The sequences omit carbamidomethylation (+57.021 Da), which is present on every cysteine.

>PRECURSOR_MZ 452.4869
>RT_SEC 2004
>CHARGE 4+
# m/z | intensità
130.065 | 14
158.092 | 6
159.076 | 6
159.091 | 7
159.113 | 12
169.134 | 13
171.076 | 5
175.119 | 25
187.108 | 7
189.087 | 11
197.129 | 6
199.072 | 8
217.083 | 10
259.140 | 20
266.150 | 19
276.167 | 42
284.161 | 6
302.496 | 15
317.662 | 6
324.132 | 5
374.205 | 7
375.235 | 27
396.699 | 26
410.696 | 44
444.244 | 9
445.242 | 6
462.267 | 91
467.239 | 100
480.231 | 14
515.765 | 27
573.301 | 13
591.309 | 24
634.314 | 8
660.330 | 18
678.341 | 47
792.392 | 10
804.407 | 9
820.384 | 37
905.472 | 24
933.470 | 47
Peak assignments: y1 at 175.12; y2 at 276.17; y3 at 375.24; y4 at 462.27; y5 at 591.31; y6 at 678.34; b3 at 324.13; b4 at 480.23; b7 at 820.38; b7^2 at 410.70; b8 at 933.47; b8^2 at 467.24; b9^2 at 515.77; y1-NH3 at 158.09; y2-NH3 at 259.14; y4-NH3 at 445.24; y5-H2O at 573.30; y6-H2O at 660.33; a2 at 159.08; a7 at 792.39; a8 at 905.47; internal VS-CO at 159.11; internal PV-CO at 169.13; internal VS at 187.11; internal SE-CO at 189.09; internal PV at 197.13; internal SE-H2O at 199.07; internal SE at 217.08; internal PVS-H2O at 266.15; internal PVS at 284.16; imm. W at 159.09
Candidates:
1. DAHRPGWLPVSESVTR - 99%
PTMs: none | Formula: C79H123N25O24 | Mass error: +0.7 ppm | Cleavages seen: 11 of 15 | Order not fixed by the main ion series: D1-H3, P5-W7

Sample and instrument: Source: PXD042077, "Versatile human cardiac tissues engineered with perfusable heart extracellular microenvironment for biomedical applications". Organism: Sus scrofa domesticus. Experimental condition: material: decellularized heart extracellular matrix hydrogel. Protease used: trypsin. Spectra from Q Exactive HF, fragmentation method HCD.